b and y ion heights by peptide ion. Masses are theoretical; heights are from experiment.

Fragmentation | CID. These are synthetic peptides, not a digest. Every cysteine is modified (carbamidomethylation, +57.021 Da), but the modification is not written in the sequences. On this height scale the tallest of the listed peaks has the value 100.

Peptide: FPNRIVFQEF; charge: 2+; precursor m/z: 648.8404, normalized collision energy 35
245.128	1	b(2)
295.129	8	y(2)
423.187	10	y(3)
437.750	1	b(7)++
501.780	18	b(8)++
515.273	8	b(4)
566.301	97	b(9)++
570.256	31	y(4)
575.306	18	y(9)++
628.357	18	b(5)
669.324	4	y(5)
727.425	100	b(6)
782.408	2	y(6)
874.493	44	b(7)
938.509	1	y(7)
1002.552	44	b(8)
1052.552	4	y(8)
1131.595	6	b(9)

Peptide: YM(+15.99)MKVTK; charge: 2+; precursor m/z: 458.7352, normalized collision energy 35
147.113	12	y(1)
248.160	20	y(2)
285.624	29	b(4)++
303.686	2	y(5)++
311.106	28	b(2)
347.229	13	y(3)
377.204	38	y(6)++
385.682	2	b(6)++
442.146	56	b(3)
475.324	16	y(4)
570.241	9	b(4)
606.364	100	y(5)
669.310	21	b(5)
753.400	22	y(6)
770.358	37	b(6)

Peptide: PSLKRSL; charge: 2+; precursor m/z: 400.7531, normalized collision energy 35
132.102	1	y(1)
185.092	28	b(2)
219.134	3	y(2)
252.169	6	y(4)++
291.690	7	b(5)++
298.176	4	b(3)
308.711	13	y(5)++
335.206	22	b(6)++
352.227	100	y(6)++
375.235	24	y(3)
426.271	3	b(4)
503.330	54	y(4)
582.372	4	b(5)
616.414	78	y(5)
669.404	3	b(6)
703.446	54	y(6)

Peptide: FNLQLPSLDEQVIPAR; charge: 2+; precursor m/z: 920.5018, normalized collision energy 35
343.209	23	y(3)
375.203	6	b(3)
456.293	9	y(4)
503.261	6	b(4)
555.361	4	y(5)
564.306	4	y(10)++
612.833	4	y(11)++
616.345	21	b(5)
669.375	6	y(12)++
683.420	15	y(6)
713.398	8	b(6)
733.404	9	y(13)++
789.946	17	y(14)++
800.430	4	b(7)
812.462	13	y(7)
846.968	15	y(15)++
913.514	4	b(8)
927.489	11	y(8)
1028.541	6	b(9)
1040.573	8	y(9)
1127.605	13	y(10)
1157.584	6	b(10)
1224.658	100	y(11)
1337.742	19	y(12)
1384.711	9	b(12)
1465.801	8	y(13)
1497.795	38	b(13)
1578.885	4	y(14)
1665.885	6	b(15)
1692.928	4	y(15)

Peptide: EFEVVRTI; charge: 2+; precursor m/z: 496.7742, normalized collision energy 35
233.150	8	y(2)
277.118	7	b(2)
294.197	2	y(5)++
358.719	1	y(6)++
389.251	60	y(3)
406.161	5	b(3)
431.227	25	b(7)++
432.253	9	y(7)++
488.319	100	y(4)
505.229	2	b(4)
587.388	23	y(5)
604.298	3	b(5)
716.430	11	y(6)
760.399	2	b(6)
861.446	7	b(7)

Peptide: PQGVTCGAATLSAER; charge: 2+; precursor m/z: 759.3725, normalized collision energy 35
226.119	9	b(2)
283.140	14	b(3)
304.162	2	y(2)
375.199	6	y(3)
382.208	22	b(4)
438.233	1	y(9)++
462.231	24	y(4)
483.256	6	b(5)
518.248	2	y(10)++
568.772	3	y(11)++
575.315	16	y(5)
618.306	2	y(12)++
643.287	6	b(6)
646.817	3	y(13)++
676.362	27	y(6)
700.308	3	b(7)
710.846	8	y(14)++
747.400	19	y(7)
771.345	5	b(8)
818.437	13	y(8)
842.383	8	b(9)
875.458	51	y(9)
943.430	4	b(10)
1035.489	47	y(10)
1056.514	5	b(11)
1136.536	100	y(11)
1143.546	2	b(12)
1235.605	8	y(12)
1292.626	62	y(13)
1343.626	10	b(14)
1420.685	2	y(14)

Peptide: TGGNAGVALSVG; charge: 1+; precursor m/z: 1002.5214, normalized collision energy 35
545.329	2	y(6)
557.268	8	b(7)
602.351	2	y(7)
628.305	6	b(8)
741.389	29	b(9)
787.431	4	y(9)
828.421	27	b(10)
927.489	100	b(11)

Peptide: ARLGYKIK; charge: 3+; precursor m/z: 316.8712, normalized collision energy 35
130.602	3	y(2)++
147.113	30	y(1)
171.118	2	b(3)++
194.650	7	y(3)++
199.629	2	b(4)++
228.146	25	b(2)
260.197	55	y(2)
276.181	20	y(4)++
281.161	8	b(5)++
304.692	25	y(5)++
341.230	10	b(3)
345.208	8	b(6)++
361.234	23	y(6)++
388.292	63	y(3)
398.251	60	b(4)
401.750	100	b(7)++
439.285	9	y(7)++
551.355	14	y(4)
561.314	56	b(5)
608.377	5	y(5)
689.409	5	b(6)

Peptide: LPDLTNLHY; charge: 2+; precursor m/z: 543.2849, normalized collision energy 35
182.081	2	y(1)
211.144	4	b(2)
319.140	5	y(2)
326.171	7	b(3)
432.224	1	y(3)
438.217	9	y(7)++
439.255	7	b(4)
452.748	23	b(8)++
486.743	100	y(8)++
647.315	13	y(5)
654.346	2	b(6)
760.399	6	y(6)
767.430	5	b(7)
875.426	17	y(7)
904.489	3	b(8)
972.479	6	y(8)

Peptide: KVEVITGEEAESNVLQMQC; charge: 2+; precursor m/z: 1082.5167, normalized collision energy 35
307.107	4	y(2)
357.213	3	b(3)
438.148	42	y(3)
456.282	15	b(4)
566.206	32	y(4)
569.366	38	b(5)
593.304	2	b(11)++
670.413	25	b(6)
679.290	52	y(5)
693.841	5	b(13)++
727.435	10	b(7)
743.375	8	b(14)++
778.359	13	y(6)
799.917	6	b(15)++
856.477	42	b(8)
863.947	13	b(16)++
892.402	19	y(7)
929.467	32	b(17)++
979.434	49	y(8)
985.520	64	b(9)
993.496	85	b(18)++
1056.557	53	b(10)
1108.476	18	y(9)
1179.513	27	y(10)
1185.600	81	b(11)
1272.632	28	b(12)
1308.556	21	y(11)
1386.675	22	b(13)
1437.599	4	y(12)
1485.743	100	b(14)
1494.620	22	y(13)
1595.668	37	y(14)
1598.827	84	b(15)
1708.752	17	y(15)
1726.886	74	b(16)
1807.820	5	y(16)
1857.926	40	b(17)
1936.863	4	y(17)
1985.985	2	b(18)

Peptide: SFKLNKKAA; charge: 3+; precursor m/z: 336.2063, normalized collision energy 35
161.092	2	y(2)
235.108	6	b(2)
266.166	2	y(5)++
289.187	3	y(3)
322.708	8	y(6)++
386.756	100	y(7)++
417.282	3	y(4)
423.763	5	b(7)++
459.282	12	b(8)++
460.290	68	y(8)++
476.287	1	b(4)
531.325	2	y(5)
644.409	4	y(6)

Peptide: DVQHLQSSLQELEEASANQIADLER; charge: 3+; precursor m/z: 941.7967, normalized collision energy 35
304.162	10	y(2)
358.701	2	y(6)++
417.246	18	y(3)
479.751	4	y(8)++
480.220	5	b(4)
515.270	2	y(9)++
532.273	53	y(4)
558.786	2	y(10)++
568.788	5	b(10)++
593.304	4	b(5)
594.304	6	y(11)++
603.310	55	y(5)
658.826	1	y(12)++
689.852	5	b(12)++
716.394	24	y(6)
721.363	13	b(6)
723.347	2	y(13)++
754.373	19	b(13)++
779.889	10	y(14)++
818.894	19	b(14)++
844.452	17	y(7)
854.413	58	b(15)++
895.427	5	b(8)
897.929	58	b(16)++
908.440	7	y(16)++
933.447	6	b(17)++
958.495	51	y(8)
964.982	4	y(17)++
990.469	17	b(18)++
1008.511	6	b(9)
1029.532	34	y(9)
1054.498	47	b(19)++
1111.040	45	b(20)++
1116.564	34	y(10)
1136.569	10	b(10)
1146.559	90	b(21)++
1187.601	11	y(11)
1204.072	23	b(22)++
1260.614	41	b(23)++
1265.612	6	b(11)
1305.144	6	y(23)++
1316.644	19	y(12)
1325.136	100	b(24)++
1354.678	4	y(24)++
1378.696	7	b(12)
1445.687	4	y(13)
1507.739	7	b(13)
1636.781	2	b(14)
1687.813	2	y(15)
1707.818	2	b(15)

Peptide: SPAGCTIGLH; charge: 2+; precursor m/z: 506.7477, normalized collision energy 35
156.077	62	y(1)
185.092	24	b(2)
256.129	24	b(3)
269.161	6	y(2)
313.151	12	b(4)
326.182	40	y(3)
350.676	12	y(6)++
414.705	20	y(8)++
439.266	22	y(4)
463.232	100	y(9)++
473.181	12	b(5)
540.314	30	y(5)
574.229	6	b(6)
687.313	12	b(7)
700.345	24	y(6)
744.334	4	b(8)
757.366	74	y(7)
828.403	58	y(8)
857.419	84	b(9)